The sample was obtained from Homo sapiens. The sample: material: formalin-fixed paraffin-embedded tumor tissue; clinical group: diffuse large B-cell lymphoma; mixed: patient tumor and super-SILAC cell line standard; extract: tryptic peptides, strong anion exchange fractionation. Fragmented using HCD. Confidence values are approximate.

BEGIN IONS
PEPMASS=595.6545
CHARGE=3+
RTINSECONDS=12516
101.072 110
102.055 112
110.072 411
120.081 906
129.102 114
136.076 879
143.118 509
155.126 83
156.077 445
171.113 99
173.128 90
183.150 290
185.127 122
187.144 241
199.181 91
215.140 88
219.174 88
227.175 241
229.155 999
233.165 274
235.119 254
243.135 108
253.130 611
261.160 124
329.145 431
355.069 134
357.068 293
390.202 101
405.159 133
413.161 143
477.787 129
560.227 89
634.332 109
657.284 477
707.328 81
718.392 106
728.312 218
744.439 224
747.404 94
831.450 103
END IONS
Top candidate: FIEVQTLLLAPFC[Carbamidomethyl]PH, very high, 99%
PTMs: carbamidomethylation on C13; Calculated monoisotopic mass: 1783.9331 Da; Explained intensity: 56%; Organism: Homo sapiens; Residues whose order the peaks leave open: F1-I2, V4-L9
Fragment ions: 156.077 y1, 253.130 y2, 413.161 y3, 560.227 y4, 657.284 y5, 329.145 y5^2, 728.312 y6, 261.160 b2, 390.202 b3, 235.119 y2-H2O, 233.165 a2, 185.127 LA internal, 187.144 TL-CO internal, 199.181 LL-CO internal, 215.140 TL internal, 227.175 LL internal, 243.135 IE internal, 405.159 PFC[Carbamidomethyl] internal, 101.072 imm. Q, 102.055 imm. E, 110.072 imm. H, 120.081 imm. F